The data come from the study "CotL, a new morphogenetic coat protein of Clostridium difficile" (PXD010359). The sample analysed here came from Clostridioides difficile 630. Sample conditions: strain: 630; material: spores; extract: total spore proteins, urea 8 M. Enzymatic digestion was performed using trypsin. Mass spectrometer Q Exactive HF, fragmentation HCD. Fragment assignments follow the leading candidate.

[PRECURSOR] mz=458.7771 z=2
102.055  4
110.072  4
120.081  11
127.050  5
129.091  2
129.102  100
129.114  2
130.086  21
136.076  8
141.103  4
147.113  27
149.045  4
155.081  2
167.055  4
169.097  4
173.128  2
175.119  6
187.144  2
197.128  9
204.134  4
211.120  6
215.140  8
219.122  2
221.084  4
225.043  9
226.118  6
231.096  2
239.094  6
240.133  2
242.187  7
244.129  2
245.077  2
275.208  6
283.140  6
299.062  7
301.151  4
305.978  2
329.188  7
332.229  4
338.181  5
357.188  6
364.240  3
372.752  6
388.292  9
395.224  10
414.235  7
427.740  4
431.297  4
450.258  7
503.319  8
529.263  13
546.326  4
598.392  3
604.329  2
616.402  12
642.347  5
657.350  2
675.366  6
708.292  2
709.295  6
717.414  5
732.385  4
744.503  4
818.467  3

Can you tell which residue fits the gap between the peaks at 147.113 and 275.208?
The spacing comes out at 128.095. That corresponds to lysine (K), residue mass 128.095.

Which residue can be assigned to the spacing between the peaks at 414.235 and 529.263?
The step is 115.028; aspartate (D) has residue mass 115.027 and matches it.

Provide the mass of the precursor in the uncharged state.
With 1.00728 as the proton mass, (m/z − 1.00728) × 2 = 915.540 Da.

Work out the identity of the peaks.
129.102 = y1-H2O, 130.086 = y1-NH3, 147.113 = y1, 275.208 = y2, 283.140 = b3-H2O, 301.151 = b3, 364.240 = y6-NH3++, 372.752 = y6++, 388.292 = y3, 414.235 = b4, 503.319 = y4, 529.263 = b5, 598.392 = y5-H2O, 616.402 = y5, 642.347 = b6, 744.503 = y6

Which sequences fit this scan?
GDKIDLKK 99%
Further peaks fit a co-eluting peptide: ELEDVKGK/2 at m/z 459.25, with 204.134 = y2, 332.229 = y3, 431.297 = y4, 546.326 = y5, 675.366 = y6